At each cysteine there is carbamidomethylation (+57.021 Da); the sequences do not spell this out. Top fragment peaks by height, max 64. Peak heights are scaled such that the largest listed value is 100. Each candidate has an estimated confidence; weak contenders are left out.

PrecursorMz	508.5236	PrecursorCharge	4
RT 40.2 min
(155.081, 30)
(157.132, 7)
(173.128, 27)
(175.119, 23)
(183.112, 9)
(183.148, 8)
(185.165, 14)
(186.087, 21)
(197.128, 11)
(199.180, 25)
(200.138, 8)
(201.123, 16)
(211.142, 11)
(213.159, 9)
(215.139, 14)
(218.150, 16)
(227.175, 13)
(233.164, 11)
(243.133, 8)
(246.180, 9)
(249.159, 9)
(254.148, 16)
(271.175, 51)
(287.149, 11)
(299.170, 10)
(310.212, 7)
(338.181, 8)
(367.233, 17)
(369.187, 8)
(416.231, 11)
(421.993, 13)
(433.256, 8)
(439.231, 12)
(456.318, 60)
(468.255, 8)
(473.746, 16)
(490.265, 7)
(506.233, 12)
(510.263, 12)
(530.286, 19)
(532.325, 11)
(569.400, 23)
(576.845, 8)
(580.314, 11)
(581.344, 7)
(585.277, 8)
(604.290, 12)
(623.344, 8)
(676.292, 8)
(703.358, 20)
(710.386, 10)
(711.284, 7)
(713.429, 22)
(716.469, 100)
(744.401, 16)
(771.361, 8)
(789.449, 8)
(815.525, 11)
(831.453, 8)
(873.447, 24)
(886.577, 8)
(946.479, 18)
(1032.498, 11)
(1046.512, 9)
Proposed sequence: YLRVPDEVIDKVQEEAK (99%)
Bond coverage: 11 of 16
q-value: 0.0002
Residues the ladder does not order: L2-R3, P5-D6, Q13-E15, A16-K17
Fragment assignments:
* 218.150 = y2
* 604.290 = y5
* 703.358 = y6
* 831.453 = y7
* 416.231 = y7 2+
* 946.479 = y8
* 473.746 = y8 2+
* 530.286 = y9 2+
* 623.344 = y16 3+
* 433.256 = b3
* 532.325 = b4
* 744.401 = b6
* 873.447 = b7
* 200.138 = y2-H2O
* 201.123 = y2-NH3
* 249.159 = a2
* 468.255 = int(RVPD)

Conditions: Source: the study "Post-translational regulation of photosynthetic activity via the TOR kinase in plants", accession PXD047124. Taxonomy: Nicotiana benthamiana. The sample: material: leaf; treatment: AZD-8055 (TOR inhibitor); dose: 10 µM. The digest was prepared with trypsin. Acquired on Q Exactive with HCD.